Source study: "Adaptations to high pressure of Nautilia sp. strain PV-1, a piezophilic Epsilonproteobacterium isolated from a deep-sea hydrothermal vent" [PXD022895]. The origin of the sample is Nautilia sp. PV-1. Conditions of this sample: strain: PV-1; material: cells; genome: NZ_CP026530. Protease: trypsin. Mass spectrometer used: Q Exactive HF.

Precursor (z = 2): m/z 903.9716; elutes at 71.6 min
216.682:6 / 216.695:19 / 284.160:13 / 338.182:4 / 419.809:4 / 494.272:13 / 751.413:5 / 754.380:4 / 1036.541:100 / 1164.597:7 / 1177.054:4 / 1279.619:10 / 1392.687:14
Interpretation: LSTINNQPSTGTVGVYR
Estimated confidence: 0.90
Modifications: none
Elemental formula: C77H127N23O27
Calculated monoisotopic mass: 1805.9272 Da
Precursor error: +0.8 ppm
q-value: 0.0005
Measured neutral mass: 1805.929 Da
Ion assignments:
b3-H2O 284.160
y2 338.182
y4 494.272
y7 751.413
b7-NH3 754.380
y10 1036.541
y11 1164.597
y13 1392.687